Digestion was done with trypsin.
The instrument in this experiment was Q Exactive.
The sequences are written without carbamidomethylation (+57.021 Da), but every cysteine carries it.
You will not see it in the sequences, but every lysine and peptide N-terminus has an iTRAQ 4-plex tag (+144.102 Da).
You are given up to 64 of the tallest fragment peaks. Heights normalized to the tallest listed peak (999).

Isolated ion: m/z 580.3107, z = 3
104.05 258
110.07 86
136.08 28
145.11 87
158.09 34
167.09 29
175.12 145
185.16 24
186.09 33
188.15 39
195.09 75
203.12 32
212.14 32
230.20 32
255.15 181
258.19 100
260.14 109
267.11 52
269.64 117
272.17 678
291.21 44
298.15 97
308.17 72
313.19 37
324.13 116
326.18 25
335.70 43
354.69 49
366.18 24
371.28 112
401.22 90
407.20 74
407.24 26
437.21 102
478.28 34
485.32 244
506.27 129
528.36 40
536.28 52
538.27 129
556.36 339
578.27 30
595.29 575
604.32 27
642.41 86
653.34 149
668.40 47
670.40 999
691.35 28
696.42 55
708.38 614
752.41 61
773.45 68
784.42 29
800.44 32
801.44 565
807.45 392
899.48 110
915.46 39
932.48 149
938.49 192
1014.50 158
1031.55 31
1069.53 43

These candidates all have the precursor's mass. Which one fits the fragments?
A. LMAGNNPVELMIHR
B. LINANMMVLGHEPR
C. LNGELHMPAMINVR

B, peptide LINANMMVLGHEPR.

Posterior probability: 0.99
Assigned peaks:
104.05 imm. M
110.07 imm. H
145.11 whole tag
158.09 y1-NH3
167.09 GH-CO internal
175.12 y1
186.09 NA internal
195.09 GH internal
230.20 a1
255.15 y2-NH3
258.19 b1
267.11 HE internal
269.64 y4++
272.17 y2
298.15 y5++
308.17 LGH internal
324.13 GHE internal
354.69 y6++
371.28 b2
401.22 y3
407.24 VLGH internal
437.21 LGHE internal
485.32 b3
528.36 a4
538.27 y4
556.36 b4
578.27 y5-NH3
595.29 y5
642.41 a5
670.40 b5
691.35 y6-NH3
708.38 y6
773.45 a6
784.42 b6-NH3
801.44 b6
807.45 y7
915.46 b7-NH3
932.48 b7
938.49 y8
1031.55 b8
1069.53 y9